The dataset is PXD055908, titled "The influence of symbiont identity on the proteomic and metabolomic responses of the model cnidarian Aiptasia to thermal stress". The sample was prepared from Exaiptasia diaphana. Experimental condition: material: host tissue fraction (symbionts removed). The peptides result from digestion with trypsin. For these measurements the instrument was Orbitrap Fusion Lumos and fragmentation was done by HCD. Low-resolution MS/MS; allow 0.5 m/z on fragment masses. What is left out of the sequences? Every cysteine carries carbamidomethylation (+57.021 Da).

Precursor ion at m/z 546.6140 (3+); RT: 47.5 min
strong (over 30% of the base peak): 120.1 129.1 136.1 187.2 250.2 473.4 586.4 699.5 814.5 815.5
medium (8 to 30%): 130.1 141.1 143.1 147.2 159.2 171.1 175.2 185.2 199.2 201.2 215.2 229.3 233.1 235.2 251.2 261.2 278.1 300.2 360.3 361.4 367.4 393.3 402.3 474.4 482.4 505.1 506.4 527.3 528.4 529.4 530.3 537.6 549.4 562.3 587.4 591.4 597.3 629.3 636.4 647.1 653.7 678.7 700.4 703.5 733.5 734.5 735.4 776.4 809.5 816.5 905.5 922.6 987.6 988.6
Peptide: DVEPHVVEPSFGIGR
Match confidence: 99%
Elemental formula: C73H112N20O23; Calculated mass: 1636.8209 Da; Protein match: Glycine--tRNA ligase (A0A913WR46); Location: 577-591
Peaks accounted for: Imm-F (120.1), y1 (175.2), a2 (187.2), b2 (215.2), y7 2+ (367.4), y4 (402.3), y5 (549.4), y6 (636.4), y7 (733.5), y7 isotope (734.5), b7 (776.4), b8 (905.5)